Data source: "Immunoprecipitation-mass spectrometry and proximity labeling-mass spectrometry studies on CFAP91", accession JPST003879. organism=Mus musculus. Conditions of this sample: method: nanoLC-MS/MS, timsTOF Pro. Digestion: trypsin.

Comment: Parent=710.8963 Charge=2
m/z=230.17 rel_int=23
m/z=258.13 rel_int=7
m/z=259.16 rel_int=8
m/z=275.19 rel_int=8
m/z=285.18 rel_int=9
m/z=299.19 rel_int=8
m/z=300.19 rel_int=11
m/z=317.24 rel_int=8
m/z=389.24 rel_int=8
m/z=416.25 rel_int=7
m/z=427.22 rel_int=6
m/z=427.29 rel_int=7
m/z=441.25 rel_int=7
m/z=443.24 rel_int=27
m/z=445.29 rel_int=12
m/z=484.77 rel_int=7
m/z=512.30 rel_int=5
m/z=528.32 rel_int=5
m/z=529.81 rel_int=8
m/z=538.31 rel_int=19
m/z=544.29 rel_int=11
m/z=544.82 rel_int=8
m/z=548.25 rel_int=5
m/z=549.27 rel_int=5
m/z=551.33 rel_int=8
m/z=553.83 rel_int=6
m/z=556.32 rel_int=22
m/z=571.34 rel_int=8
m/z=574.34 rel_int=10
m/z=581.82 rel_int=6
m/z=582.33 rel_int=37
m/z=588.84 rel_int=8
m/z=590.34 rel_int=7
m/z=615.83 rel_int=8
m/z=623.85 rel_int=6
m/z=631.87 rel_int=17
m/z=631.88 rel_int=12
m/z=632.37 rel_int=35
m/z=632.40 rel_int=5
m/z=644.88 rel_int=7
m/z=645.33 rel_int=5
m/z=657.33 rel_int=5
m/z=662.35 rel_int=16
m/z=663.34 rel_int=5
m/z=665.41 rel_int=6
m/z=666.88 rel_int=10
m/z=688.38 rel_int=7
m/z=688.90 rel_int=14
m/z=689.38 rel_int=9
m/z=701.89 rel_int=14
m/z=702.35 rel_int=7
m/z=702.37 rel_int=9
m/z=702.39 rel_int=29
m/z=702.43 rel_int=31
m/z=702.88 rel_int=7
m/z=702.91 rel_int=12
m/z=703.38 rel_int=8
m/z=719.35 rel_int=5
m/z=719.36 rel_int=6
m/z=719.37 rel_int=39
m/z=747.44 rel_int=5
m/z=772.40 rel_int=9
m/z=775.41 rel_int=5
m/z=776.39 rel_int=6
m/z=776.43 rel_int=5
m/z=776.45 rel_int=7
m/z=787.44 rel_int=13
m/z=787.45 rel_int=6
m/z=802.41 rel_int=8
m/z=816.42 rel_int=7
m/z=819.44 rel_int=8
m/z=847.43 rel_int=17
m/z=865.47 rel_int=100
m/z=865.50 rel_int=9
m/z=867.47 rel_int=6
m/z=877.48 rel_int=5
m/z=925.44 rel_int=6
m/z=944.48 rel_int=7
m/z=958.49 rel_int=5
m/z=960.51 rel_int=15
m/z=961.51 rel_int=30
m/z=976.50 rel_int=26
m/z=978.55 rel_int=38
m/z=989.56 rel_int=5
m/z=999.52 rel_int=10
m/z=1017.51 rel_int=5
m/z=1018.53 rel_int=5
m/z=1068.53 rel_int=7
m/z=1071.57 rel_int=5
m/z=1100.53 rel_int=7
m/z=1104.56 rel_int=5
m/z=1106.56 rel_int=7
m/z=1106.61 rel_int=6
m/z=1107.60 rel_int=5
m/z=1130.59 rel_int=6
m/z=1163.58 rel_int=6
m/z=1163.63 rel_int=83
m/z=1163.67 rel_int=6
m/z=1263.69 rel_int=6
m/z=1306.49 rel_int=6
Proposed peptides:
* (+57.02)-TVGQLYKEQLGK (confidence 80%)
Peak identities:
mz,ion
865.47,y7
1163.63,y10
719.37,b6
978.55,y8
582.33,y10^2+
702.43,y6
702.39,prec-NH3^2+
976.50,b8
556.32,b5
631.87,y11^2+
701.89,prec-H2O^2+
300.19,y3-NH3
702.35,b6-NH3
1106.61,y9
549.27,int. YKEQ
1104.56,b9
958.49,b8-H2O